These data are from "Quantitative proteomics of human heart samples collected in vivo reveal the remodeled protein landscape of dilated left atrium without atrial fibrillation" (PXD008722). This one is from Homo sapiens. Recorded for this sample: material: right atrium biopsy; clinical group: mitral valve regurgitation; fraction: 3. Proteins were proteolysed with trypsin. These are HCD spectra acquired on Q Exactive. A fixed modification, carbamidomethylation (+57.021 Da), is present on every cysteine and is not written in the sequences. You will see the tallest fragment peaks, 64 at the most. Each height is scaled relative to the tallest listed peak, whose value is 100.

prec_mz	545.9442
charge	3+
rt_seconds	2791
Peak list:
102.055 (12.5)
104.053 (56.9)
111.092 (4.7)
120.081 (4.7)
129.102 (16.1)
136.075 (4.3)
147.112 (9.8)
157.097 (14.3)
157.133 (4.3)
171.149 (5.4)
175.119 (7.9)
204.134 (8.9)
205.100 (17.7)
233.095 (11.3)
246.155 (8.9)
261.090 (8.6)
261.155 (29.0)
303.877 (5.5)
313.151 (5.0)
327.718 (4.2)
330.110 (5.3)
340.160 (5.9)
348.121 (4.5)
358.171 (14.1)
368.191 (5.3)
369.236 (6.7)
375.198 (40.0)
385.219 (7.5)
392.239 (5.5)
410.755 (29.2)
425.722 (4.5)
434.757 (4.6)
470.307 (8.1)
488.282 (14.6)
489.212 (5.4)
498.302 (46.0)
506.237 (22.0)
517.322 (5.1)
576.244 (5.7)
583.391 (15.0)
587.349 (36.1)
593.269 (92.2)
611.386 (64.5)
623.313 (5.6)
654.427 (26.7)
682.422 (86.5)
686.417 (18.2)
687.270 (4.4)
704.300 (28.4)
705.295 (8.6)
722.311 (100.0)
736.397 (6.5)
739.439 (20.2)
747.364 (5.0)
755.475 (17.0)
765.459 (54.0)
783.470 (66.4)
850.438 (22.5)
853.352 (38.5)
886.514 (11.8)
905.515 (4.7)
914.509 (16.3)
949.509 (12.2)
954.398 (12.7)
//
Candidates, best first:
1) DRLLLATMESMNGGK (near certain)
Mods: none; Calculated mass: 1634.8120 Da; Precursor error: -0.8 ppm; Share of listed intensity explained: 77%; Bonds covered: 12 of 14; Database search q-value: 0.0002; Protein: Aldehyde dehydrogenase 1A1 (ALDH1A1, P00352); Location: 99-113; Protein's organism: Homo sapiens
Fragment matches: 102.055 = imm E, 104.053 = imm M, 129.102 = y1-H2O, 147.112 = y1, 204.134 = y2, 205.100 = int(TM-CO), 233.095 = int(TM), 261.090 = int(ME), 261.155 = y3, 330.110 = int(MES-H2O), 348.121 = int(MES), 358.171 = y4-NH3, 368.191 = b3-NH3, 375.198 = y4, 385.219 = b3, 392.239 = b7²⁺, 470.307 = a4, 489.212 = y5-NH3, 498.302 = b4, 506.237 = y5, 576.244 = y6-NH3, 583.391 = a5, 593.269 = y6, 611.386 = b5, 654.427 = a6, 682.422 = b6, 704.300 = y7-H2O, 722.311 = y7, 755.475 = a7, 765.459 = b7-H2O, 783.470 = b7, 853.352 = y8, 886.514 = a8, 914.509 = b8, 954.398 = y9
Probably mixed in: LLHDSGLNVVVLEAR/3 at m/z 545.64, with 175.119 = y1, 246.155 = y2, 488.282 = y4, 587.349 = y5, 623.313 = b6, 686.417 = y6, 736.397 = b7, 850.438 = b8, 949.509 = b9